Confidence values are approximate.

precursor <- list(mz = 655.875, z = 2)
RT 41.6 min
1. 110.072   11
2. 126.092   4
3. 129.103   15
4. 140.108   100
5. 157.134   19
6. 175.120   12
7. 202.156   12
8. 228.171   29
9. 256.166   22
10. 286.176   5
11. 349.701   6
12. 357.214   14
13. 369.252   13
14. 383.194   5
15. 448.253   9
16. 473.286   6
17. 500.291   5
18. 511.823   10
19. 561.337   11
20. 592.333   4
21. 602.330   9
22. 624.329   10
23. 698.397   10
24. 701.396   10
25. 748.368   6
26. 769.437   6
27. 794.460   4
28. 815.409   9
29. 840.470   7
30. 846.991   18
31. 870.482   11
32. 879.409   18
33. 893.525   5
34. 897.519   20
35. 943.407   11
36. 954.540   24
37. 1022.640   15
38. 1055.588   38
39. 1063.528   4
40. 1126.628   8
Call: K(+56.03)ATGPVVEQAVR (85%)
Mods: propionylation on K1; Theoretical neutral mass: 1309.7354 Da; Intensity explained: 38%; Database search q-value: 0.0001; Measured neutral mass: 1309.735 Da; Residues whose order the peaks leave open: P5-V6, Q9-V11
Peak labels: 157.134 = a1; 175.120 = y1; 228.171 = a2; 256.166 = b2; 357.214 = b3; 473.286 = y4; 602.330 = y5; 701.396 = y6; 897.519 = y8; 954.540 = y9; 1055.588 = y10; 1126.628 = y11

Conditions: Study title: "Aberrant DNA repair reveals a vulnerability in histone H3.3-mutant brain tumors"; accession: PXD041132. The sample was sourced from Homo sapiens. Sample details: strain: U2OS; material: cells (histone gel bands from total extract). The protease used was trypsin. Instrument: Q Exactive HF (fragmentation by HCD).